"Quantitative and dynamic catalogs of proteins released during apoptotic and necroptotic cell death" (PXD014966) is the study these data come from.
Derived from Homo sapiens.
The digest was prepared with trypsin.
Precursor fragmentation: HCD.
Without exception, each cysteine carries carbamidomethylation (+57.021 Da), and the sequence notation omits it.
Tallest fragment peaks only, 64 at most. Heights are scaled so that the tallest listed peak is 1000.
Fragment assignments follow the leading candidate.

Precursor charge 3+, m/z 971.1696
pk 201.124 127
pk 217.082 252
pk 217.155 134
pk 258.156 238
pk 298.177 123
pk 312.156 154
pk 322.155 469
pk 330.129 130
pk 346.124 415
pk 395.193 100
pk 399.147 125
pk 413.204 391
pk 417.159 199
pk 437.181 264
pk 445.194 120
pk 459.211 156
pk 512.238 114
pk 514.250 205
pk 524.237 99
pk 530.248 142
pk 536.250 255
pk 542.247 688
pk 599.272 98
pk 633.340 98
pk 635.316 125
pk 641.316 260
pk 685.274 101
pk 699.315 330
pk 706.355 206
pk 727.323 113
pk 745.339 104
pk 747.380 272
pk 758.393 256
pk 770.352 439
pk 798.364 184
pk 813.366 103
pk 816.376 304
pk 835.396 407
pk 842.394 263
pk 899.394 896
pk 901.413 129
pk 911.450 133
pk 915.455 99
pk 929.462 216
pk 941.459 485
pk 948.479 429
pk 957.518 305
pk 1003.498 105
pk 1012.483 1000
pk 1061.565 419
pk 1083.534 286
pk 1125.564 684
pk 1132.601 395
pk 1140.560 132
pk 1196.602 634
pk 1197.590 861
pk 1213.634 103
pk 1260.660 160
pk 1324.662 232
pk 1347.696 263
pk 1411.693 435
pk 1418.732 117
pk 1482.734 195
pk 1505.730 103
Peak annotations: 217.155: y_2; 298.177: int. PVT; 330.129: int. EEA; 346.124: int. SEE; 413.204: int. PVTD; 445.194: int. VTDE; 542.247: int. PVTDE; 641.316: int. PVTDEV; 758.393: y_7; 842.394: b_8; 915.455: b_20(2+); 941.459: b_9; 1012.483: b_10; 1083.534: b_11; 1140.560: b_12; 1197.590: b_13; 1505.730: b_17
Match: KPSEEEAAVAAGGPPGGPQVNPIPVTDEVV - fairly high, 90%
Modified residues: none | Chemical formula: C127H203N33O45 | Calculated monoisotopic mass: 2910.4611 Da | From protein: Cytochrome b-245 light chain (CYBA, P13498) | Observed mass: 2910.487 Da
Apparently also in the isolation window: LSEEASQALIEAYVDM(+15.99)R, 2+, precursor 970.96. Ions: 201.124: b_2; 322.155: y_2; 437.181: y_3; 459.211: b_4; 530.248: b_5; 536.250: y_4; 699.315: y_5; 745.339: b_7; 770.352: y_6; 816.376: b_8; 899.394: y_7; 929.462: b_9; 1125.564: y_9; 1196.602: y_10; 1324.662: y_11; 1411.693: y_12; 1482.734: y_13